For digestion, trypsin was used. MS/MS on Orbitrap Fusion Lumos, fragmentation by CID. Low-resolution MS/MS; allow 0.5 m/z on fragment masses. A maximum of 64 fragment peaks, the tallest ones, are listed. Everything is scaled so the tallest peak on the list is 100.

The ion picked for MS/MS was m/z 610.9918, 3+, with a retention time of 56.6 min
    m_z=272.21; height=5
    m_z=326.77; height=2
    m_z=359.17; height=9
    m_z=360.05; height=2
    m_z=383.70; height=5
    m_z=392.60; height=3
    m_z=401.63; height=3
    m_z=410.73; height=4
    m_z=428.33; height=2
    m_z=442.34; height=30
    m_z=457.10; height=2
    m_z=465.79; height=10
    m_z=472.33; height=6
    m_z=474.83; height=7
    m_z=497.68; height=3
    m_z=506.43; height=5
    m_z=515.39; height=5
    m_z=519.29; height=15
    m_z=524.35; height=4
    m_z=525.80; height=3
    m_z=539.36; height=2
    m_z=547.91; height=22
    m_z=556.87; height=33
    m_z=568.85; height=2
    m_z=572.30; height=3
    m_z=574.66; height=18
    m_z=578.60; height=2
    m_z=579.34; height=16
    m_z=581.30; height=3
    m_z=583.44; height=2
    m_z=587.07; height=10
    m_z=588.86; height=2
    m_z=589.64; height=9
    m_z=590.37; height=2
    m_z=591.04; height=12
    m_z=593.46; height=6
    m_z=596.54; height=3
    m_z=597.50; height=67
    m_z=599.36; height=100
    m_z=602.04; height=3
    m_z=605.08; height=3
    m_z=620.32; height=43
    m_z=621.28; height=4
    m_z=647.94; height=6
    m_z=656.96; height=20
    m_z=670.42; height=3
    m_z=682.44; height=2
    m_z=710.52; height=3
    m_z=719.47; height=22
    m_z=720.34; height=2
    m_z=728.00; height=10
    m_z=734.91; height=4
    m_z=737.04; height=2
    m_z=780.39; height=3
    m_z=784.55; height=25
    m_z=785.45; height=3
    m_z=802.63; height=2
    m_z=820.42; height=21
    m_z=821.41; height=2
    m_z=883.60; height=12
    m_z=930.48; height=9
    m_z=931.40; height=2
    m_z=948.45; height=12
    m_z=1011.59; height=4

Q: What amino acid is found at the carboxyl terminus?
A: Arginine, written R.

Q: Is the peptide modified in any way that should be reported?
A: Yes, the peptide bears a TMT 6/10/11-plex tag on the N-terminus and carbamidomethylation on C11.

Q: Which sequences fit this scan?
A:
* (tmt)-LEPTNVQTVTC(cam)SPR, 99%

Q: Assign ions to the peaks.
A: 272.21: y2+ | 359.17: y3+ | 360.05: y3+ iso1 | 410.73: y7++ | 442.34: b6++ | 465.79: y8-H2O++ | 472.33: b2+ | 474.83: y8++ | 506.43: b7++ | 519.29: y4+ | 524.35: y9++ | 547.91: b8-H2O++ | 556.87: b8++ | 581.30: y10++ | 597.50: b9-H2O++ | 620.32: y5+ | 621.28: y5+ iso1 | 647.94: b10-H2O++ | 656.96: b10++ | 670.42: b4+ | 719.47: y6+ | 720.34: y6+ iso1 | 728.00: b11-H2O++ | 780.39: b12++ | 784.55: b5+ | 785.45: b5+ iso1 | 820.42: y7+ | 821.41: y7+ iso1 | 883.60: b6+ | 930.48: y8-H2O+ | 931.40: y8-H2O+ iso1 | 948.45: y8+ | 1011.59: b7+

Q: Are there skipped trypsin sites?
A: Zero.

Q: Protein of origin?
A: Cell division control protein 6 homolog (CDC6, Q99741), residues 34 to 47.